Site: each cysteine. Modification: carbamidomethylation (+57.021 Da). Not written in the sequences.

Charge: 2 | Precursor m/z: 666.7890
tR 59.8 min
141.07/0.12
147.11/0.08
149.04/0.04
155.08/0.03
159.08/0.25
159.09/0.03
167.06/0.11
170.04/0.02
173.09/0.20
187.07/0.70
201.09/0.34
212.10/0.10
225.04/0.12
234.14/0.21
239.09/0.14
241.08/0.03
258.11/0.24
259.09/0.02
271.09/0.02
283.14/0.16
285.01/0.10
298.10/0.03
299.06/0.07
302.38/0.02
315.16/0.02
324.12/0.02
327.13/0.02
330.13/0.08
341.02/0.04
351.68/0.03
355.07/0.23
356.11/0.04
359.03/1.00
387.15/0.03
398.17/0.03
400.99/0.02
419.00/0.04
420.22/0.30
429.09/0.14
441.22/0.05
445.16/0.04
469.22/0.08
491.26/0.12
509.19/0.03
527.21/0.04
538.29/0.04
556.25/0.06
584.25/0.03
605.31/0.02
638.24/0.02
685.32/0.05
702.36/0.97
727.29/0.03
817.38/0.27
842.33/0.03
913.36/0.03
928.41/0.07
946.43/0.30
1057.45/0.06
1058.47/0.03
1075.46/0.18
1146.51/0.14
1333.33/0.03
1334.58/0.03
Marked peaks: 147.11: y1+ +K, 234.14: y2+ +S, 420.22: y3+ +W, 491.26: y4+ +A, 605.31: y5+ +N, 702.36: y6+ +P, 351.68: y6++, 817.38: y7+ +D, 946.43: y8+ +E, 1075.46: y9+ +E, 1146.51: y10+ +A, 187.07: b2+ +GE, 258.11: b3+ +A, 387.15: b4+ +E, 842.33: b8+, 913.36: b9+ +A, 685.32: y6-NH3+, 928.41: y8-H2O+, 1057.45: y9-H2O+, 159.08: a2+, 173.09: internal EA-CO, 201.09: internal EA, 212.10: internal PN, 241.08: internal EE-H2O, 259.09: internal EE, 283.14: internal PNA, 327.13: internal DPN, 330.13: internal EAE, 398.17: internal DPNA, 445.16: internal AEED, 469.22: internal PNAW, 556.25: internal PNAWS
Putative peptide: GEAEEDPNAWSK, confident, 99%
Mods: none
Monoisotopic mass: 1331.5630 Da
Precursor mass error: +0.4 ppm
Share of listed intensity explained: 66%
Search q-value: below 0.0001
From protein: Adventurous gliding motility protein S (B9G79_14315, A0A1Z3NB31)
Location: 142-153
Observed mass: 1331.563 Da

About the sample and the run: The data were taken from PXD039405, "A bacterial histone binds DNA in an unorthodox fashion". Conditions of this sample: organism: Bdellovibrio bacteriovorus; material: cells; extract: whole cell extract; method: Q Exactive, HCD, 120 min gradient. Protein cleavage by trypsin. Frag. method: HCD.